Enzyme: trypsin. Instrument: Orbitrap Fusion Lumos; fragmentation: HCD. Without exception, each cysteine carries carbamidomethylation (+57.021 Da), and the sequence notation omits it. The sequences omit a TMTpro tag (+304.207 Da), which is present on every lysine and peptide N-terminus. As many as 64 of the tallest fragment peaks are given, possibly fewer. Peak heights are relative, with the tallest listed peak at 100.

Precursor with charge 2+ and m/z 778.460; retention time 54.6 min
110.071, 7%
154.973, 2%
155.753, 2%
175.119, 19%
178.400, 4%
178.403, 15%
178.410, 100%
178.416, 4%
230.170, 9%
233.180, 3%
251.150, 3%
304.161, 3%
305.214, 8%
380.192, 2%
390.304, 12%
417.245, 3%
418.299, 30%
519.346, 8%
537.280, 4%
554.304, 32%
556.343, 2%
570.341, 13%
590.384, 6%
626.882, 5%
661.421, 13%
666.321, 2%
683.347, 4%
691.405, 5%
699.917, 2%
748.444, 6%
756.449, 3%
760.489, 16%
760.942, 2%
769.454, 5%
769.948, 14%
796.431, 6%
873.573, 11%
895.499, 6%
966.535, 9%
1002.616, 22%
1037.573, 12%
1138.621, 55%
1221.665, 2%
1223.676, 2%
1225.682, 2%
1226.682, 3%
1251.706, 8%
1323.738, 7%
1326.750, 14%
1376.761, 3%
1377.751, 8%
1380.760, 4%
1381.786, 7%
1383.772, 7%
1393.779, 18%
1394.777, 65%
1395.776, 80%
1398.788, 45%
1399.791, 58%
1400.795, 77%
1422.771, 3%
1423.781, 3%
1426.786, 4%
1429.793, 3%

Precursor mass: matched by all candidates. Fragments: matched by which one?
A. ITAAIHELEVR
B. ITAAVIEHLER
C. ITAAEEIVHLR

Select B (ITAAVIEHLER). Matched ions (b and y): 11 for A, 20 for B and 11 for C.

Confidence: secure
Fragment assignments: 110.071 = imm H; 175.119 = y1; 304.161 = y2; 305.214 = cleaved tag; 380.192 = IEH internal; 390.304 = a1; 417.245 = y3; 418.299 = b1; 519.346 = b2; 537.280 = y4-NH3; 554.304 = y4; 570.341 = b8++; 590.384 = b3; 626.882 = b9++; 661.421 = b4; 666.321 = y5-NH3; 683.347 = y5; 691.405 = b10++; 760.489 = b5; 769.454 = parent-H2O++; 769.948 = parent-NH3++; 796.431 = y6; 873.573 = b6; 895.499 = y7; 966.535 = y8; 1002.616 = b7; 1037.573 = y9; 1138.621 = y10